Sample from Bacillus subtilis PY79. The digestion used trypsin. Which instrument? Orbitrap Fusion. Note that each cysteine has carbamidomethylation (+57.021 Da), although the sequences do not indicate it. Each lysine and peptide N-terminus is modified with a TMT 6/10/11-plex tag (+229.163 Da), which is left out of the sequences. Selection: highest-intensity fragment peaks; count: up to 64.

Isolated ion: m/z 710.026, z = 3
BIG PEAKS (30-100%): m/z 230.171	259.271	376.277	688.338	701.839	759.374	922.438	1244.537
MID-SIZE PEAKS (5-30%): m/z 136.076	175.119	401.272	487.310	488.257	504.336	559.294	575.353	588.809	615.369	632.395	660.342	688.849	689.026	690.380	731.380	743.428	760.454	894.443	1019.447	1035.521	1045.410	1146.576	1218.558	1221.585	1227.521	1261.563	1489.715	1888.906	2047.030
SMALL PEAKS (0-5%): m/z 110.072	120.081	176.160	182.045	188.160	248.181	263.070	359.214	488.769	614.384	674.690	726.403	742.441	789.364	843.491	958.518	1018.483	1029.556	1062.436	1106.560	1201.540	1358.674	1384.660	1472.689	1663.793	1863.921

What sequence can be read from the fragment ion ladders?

Given a precursor m/z of 710.026 and a charge of 3+, the neutral mass equals 2127.056 Da.

y series (read from the C-terminus; start 19.018, water plus a proton):
y1 376.277: +357.259 = K(+229.16)
y2 504.336: +128.059 = Q
y3 632.395: +128.059 = Q
y4 760.454: +128.059 = Q
Gap from the last y ion to MH+: 1367.61 = a gap that this step does not resolve

Series: b; read from: N-terminus; start: a proton (1.007):
b1 359.214: +358.207 = E with the terminal +229.16
b2 488.257: +129.043 = E
b3 559.294: +71.037 = A
b4 688.338: +129.044 = E
b5 759.374: +71.036 = A
b6 922.438: +163.064 = Y
b7 1035.521: +113.083 = L/I
b8 1106.560: +71.039 = A
b9 1221.585: +115.025 = D

Across the two ladders, b 1221.585 to the complement of y 760.454: 147.03 = M(+15.99)

The match is the peptide EEAEAYLADM(ox)QQQK. Its calculated mass is 2127.056 Da. The mass differences alone cannot distinguish L from I.

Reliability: 99%
Assigned peaks: 376.277: y1; 504.336: y2; 632.395: y3; 760.454: y4; 359.214: b1; 488.257: b2; 559.294: b3; 688.338: b4; 759.374: b5; 922.438: b6; 1035.521: b7; 1106.560: b8; 1221.585: b9; 487.310: y2-NH3; 614.384: y3-H2O; 615.369: y3-NH3; 742.441: y4-H2O; 743.428: y4-NH3; 843.491: y5-CH4SO; 958.518: y6-CH4SO; 1029.556: y7-CH4SO; 660.342: a4; 731.380: a5; 894.443: a6; 263.070: internal DM(ox); 136.076: imm Y; 230.171: tag ion